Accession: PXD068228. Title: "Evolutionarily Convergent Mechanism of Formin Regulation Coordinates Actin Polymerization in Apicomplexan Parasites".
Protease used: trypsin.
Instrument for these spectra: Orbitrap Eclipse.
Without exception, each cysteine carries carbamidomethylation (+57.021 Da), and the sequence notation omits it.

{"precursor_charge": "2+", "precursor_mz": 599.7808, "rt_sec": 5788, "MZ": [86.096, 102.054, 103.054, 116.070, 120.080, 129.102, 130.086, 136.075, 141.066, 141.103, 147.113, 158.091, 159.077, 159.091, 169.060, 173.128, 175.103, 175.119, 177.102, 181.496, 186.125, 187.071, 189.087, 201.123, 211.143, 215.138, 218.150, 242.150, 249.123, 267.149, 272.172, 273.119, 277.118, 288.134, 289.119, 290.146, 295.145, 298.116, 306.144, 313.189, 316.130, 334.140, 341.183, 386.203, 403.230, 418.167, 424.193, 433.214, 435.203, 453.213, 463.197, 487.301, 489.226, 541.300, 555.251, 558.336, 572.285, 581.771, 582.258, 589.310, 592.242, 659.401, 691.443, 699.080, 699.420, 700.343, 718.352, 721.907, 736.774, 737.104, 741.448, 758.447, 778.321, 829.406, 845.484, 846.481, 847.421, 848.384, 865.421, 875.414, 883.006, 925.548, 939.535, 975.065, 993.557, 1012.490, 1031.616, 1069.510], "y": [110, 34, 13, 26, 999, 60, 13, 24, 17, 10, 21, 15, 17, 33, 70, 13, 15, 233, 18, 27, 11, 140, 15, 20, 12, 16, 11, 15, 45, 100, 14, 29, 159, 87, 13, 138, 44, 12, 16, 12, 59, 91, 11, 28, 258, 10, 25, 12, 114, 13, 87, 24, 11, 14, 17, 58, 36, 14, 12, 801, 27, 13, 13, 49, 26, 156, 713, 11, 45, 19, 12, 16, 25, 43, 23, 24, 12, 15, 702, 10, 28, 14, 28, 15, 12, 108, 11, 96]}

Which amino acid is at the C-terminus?
Arginine (R)

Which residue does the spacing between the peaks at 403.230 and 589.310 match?
The match is tryptophan (W): gap 186.080, residue mass 186.079.

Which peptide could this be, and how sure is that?
EGFFEWLDR
Certainty: confident
Next best: nothing close

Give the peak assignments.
[(86.10, "Imm-L/I"), (102.05, "a1"), (120.08, "Imm-F"), (158.09, "y1-NH3"), (159.08, "a2"), (159.09, "Imm-W"), (169.06, "b2-H2O"), (175.12, "y1"), (187.07, "b2"), (249.12, "int FE-CO"), (267.15, "int FF-CO"), (273.12, "y2-NH3"), (277.12, "int FE"), (290.15, "y2"), (295.15, "int FF"), (306.14, "a3"), (316.13, "b3-H2O"), (334.14, "b3"), (386.20, "y3-NH3"), (403.23, "y3"), (433.21, "y6 2+"), (463.20, "b4-H2O"), (572.29, "y4-NH3"), (589.31, "y4"), (592.24, "b5-H2O"), (700.34, "y5-H2O"), (718.35, "y5"), (778.32, "b6-H2O"), (865.42, "y6"), (1012.49, "y7"), (1069.51, "y8")]

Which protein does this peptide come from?
PLU-1 family protein (TGME49_253750, S8F7G4), residues 1810 to 1818.